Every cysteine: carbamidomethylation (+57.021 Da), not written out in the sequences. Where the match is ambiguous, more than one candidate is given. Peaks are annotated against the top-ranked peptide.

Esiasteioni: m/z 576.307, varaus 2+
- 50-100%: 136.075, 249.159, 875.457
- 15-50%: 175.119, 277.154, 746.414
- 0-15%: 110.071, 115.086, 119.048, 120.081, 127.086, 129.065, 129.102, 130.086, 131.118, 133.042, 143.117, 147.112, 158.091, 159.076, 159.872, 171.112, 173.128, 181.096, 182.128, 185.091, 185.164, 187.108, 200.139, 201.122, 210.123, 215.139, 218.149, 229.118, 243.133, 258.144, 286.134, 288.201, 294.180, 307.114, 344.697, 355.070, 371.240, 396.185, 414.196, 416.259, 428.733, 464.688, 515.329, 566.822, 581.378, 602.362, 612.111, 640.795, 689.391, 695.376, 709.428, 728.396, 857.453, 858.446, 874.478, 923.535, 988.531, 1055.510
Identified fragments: 136.075 imm. Y; 158.091 y1-NH3; 175.119 y1; 187.108 internal SV; 215.139 internal LQ(deam)-CO; 243.133 internal LQ(deam); 249.159 a2; 277.154 b2; 288.201 y2; 416.259 y3; 515.329 y4; 602.362 y5; 689.391 y6; 728.396 y7-H2O; 746.414 y7; 857.453 y8-H2O; 875.457 y8; 988.531 y9
Proposed sequence: YLQ(deam)GSSVQLR (confidence 99%)
Mods: deamidation on Q3 | Monoisotopic mass: 1150.5982 Da | Intensity explained: 76% | Cleavages seen: 9 of 9 | Taxon: Homo sapiens | Observed mass: 1150.599 Da | Order taken from the database: none

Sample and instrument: Sample from Homo sapiens. Sample details: material: urine; clinical group: healthy; extract: protein fraction (ultrafiltration retentate, digested); fraction: fraction 3-5; method: LC-MS/MS, Q Exactive. Precursor fragmentation: HCD.